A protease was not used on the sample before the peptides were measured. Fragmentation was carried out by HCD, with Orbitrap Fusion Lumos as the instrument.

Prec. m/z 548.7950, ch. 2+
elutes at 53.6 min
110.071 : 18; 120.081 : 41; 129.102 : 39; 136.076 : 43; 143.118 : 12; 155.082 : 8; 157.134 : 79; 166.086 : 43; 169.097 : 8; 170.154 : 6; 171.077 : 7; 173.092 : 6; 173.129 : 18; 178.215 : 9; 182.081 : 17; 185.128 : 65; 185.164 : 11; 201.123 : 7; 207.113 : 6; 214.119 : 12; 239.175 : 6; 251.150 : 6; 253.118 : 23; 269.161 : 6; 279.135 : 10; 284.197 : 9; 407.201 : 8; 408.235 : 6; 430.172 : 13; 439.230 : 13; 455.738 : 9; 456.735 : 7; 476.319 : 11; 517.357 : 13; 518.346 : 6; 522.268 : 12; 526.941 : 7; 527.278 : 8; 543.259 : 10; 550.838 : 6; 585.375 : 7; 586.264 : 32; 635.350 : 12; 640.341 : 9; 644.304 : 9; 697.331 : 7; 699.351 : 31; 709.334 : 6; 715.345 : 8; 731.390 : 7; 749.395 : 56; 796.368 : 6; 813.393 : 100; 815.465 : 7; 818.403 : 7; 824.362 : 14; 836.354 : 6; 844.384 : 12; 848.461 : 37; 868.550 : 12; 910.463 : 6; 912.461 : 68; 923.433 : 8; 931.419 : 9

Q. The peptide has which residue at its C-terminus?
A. Residue: tyrosine (Y).

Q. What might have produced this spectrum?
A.
#1 ALVNIM(+15.99)RTY [99%]

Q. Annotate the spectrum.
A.
* 182.081 = y1
* 439.230 = y3
* 586.264 = y4
* 699.351 = y5
* 813.393 = y6
* 407.201 = y6^2
* 912.461 = y7
* 456.735 = y7^2
* 185.128 = b2
* 284.197 = b3
* 522.268 = y4-CH4SO
* 635.350 = y5-CH4SO
* 749.395 = y6-CH4SO
* 796.368 = y6-NH3
* 848.461 = y7-CH4SO
* 157.134 = a2
* 214.119 = int(VN)
* 136.076 = imm Y